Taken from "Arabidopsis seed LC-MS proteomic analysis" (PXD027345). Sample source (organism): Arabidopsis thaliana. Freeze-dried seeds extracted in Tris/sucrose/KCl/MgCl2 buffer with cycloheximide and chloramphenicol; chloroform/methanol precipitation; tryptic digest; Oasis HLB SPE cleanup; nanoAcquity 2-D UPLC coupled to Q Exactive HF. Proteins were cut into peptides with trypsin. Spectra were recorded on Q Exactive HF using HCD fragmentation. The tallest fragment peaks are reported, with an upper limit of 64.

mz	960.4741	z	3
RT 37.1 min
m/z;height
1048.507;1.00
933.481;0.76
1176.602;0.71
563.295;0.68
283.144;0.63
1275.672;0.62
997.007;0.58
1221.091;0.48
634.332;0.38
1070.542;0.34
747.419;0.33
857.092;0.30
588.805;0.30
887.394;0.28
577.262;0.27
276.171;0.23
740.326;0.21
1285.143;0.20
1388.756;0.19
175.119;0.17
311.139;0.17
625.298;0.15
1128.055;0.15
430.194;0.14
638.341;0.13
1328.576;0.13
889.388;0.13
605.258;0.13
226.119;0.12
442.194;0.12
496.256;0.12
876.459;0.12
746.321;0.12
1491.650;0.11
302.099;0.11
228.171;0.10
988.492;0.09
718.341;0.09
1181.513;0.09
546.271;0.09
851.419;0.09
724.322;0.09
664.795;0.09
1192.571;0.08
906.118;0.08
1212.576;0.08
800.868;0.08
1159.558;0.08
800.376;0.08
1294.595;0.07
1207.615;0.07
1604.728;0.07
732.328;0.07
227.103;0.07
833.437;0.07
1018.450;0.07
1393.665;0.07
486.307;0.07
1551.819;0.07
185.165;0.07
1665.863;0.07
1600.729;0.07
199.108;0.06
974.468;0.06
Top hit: YFKGEDFPTENYIVKDGELAPQYR (99%)
Mods: none
Formula: C133H191N31O41
Calculated mass: 2878.3814 Da
Intensity explained: 88%
Bonds covered: 19 of 23
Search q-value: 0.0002
Measured neutral mass: 2878.400 Da
Peak identities:
1048.51 → y9+
933.48 → y8+
1176.60 → y10+
563.30 → y4+
283.14 → a2+
1275.67 → y11+
997.01 → y17++
1221.09 → y21++
634.33 → y5+
1070.54 → y18++
747.42 → y6+
857.09 → y22+++
588.81 → y10++
887.39 → b7+
276.17 → internal-FK
740.33 → b6+
1285.14 → y22++
1388.76 → y12+
175.12 → y1+
311.14 → b2+
625.30 → b5+
1128.06 → y19++
430.19 → internal-KGED
638.34 → y11++
1328.58 → b11+
605.26 → internal-PTENY
226.12 → internal-PQ
442.19 → internal-PTEN
496.26 → b4+
876.46 → y7+
746.32 → b12++
1491.65 → b12+
302.10 → internal-GED
228.17 → internal-VK
988.49 → y17-NH3++
718.34 → internal-PTENYI
546.27 → y4-NH3+
664.80 → b11++
1192.57 → y20++
906.12 → y23+++
1212.58 → y21-NH3++
1604.73 → b13+
833.44 → y14++
1551.82 → y13+
1665.86 → y14+
199.11 → internal-PT